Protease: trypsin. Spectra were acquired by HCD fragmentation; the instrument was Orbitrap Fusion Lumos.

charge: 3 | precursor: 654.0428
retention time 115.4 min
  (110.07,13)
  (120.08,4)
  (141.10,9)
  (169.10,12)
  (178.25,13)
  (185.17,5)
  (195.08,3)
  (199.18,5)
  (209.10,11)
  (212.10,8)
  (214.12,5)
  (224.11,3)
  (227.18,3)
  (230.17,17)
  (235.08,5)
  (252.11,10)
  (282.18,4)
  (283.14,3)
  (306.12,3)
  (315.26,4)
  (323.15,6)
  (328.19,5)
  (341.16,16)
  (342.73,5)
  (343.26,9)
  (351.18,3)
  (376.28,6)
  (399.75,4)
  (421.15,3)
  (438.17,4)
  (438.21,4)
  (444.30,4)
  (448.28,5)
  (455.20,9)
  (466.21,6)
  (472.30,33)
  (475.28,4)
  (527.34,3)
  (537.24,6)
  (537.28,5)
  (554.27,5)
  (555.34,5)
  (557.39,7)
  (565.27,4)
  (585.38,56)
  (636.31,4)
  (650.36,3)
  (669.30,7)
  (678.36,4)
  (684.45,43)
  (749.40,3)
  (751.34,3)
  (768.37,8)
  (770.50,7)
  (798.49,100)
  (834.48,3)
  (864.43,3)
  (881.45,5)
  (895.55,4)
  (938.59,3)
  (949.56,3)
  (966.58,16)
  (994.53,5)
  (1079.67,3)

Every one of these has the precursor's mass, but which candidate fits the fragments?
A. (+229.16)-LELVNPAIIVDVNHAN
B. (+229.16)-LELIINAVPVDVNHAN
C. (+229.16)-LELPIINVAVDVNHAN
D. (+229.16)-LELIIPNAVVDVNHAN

Best fit: A

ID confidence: near certain
Matched peaks:
y3	341.16
y4	455.20
y5	554.27
y6	669.30
y7	768.37
y8	881.45
y9	994.53
b1	343.26
b2	472.30
b3	585.38
b4	684.45
b5	798.49
b6	895.55
b7	966.58
b8	1079.67
y3-H2O	323.15
y4-NH3	438.17
y5-NH3	537.24
y7-NH3	751.34
y8-NH3	864.43
b7-NH3	949.56
a1	315.26
a2	444.30
a3	557.39
a5	770.50
a7	938.59
int PA-CO	141.10
int PA	169.10
int II-CO	199.18
int HA	209.10
int NP	212.10
int VN	214.12
int NH-CO	224.11
int II	227.18
int NH	252.11
int PAI	282.18
int NPA	283.14
int IVD	328.19
int VNH	351.18
int DVNH	466.21
imm(H)	110.07
intact tag	230.17